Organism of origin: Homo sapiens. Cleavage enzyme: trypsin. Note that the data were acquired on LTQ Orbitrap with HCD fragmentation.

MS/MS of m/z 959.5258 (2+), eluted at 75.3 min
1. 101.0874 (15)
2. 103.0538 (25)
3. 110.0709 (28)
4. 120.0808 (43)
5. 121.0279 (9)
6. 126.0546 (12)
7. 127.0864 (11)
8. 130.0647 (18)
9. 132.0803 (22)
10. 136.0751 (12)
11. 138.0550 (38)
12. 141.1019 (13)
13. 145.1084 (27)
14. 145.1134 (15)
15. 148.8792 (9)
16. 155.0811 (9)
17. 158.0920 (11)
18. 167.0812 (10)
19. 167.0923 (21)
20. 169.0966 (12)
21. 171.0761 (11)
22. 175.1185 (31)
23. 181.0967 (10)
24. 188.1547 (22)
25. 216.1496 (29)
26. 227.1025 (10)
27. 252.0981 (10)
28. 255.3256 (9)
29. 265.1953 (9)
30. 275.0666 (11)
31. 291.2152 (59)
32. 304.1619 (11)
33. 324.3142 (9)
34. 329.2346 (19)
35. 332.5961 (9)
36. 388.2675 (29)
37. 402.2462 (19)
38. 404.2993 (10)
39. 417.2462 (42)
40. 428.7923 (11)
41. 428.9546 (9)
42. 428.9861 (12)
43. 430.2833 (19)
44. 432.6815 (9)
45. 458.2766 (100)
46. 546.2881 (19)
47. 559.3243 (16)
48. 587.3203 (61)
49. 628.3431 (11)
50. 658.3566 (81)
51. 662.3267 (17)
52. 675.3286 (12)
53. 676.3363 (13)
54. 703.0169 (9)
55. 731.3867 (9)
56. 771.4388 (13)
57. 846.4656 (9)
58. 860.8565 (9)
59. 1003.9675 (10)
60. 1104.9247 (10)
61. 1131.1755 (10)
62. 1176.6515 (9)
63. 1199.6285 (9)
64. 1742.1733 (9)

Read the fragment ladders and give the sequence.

The precursor ion at m/z 959.5258 carries charge 2+, so its neutral mass is 1917.037 Da.

Here is the y series, read from the C-terminus and starting from water plus a proton (19.018):
y1 175.1185: +156.1007 = R
y2 304.1619: +129.0434 = E
y3 417.2462: +113.0843 = L/I
y4 546.2881: +129.0419 = E
y5 675.3286: +129.0405 = E
Last y ion to MH+: 1242.72 = a gap, left open

Take a proton (1.007) as the start and read the b series from the N-terminus:
b1 216.1496: +215.1423 = A with the terminal +144.10
b2 329.2346: +113.0850 = L/I
b3 458.2766: +129.0420 = E
b4 587.3203: +129.0437 = E
b5 658.3566: +71.0363 = A
b6 771.4388: +113.0822 = L/I

The complement of y 675.3286 lies 472.28 from b 771.4388: a gap, left open

Partial sequence: [iTRAQ4plex]-ALEEAL[472.28 Da]EELER. Any L could be I.

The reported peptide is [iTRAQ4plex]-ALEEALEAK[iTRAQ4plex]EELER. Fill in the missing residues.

472.28 Da is EAK[iTRAQ4plex], whose residues add up to 472.277.
Whole peptide: calculated 1917.030 Da, measured 1917.037.

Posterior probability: 99%
Fragment ions:
458.2766 → b3
658.3566 → b5
587.3203 → b4
417.2462 → y3
175.1185 → y1
216.1496 → b1
145.1084 → tag ion
188.1547 → a1
430.2833 → a3
546.2881 → y4
329.2346 → b2
559.3243 → a4
771.4388 → b6
675.3286 → y5
158.0920 → y1-NH3
304.1619 → y2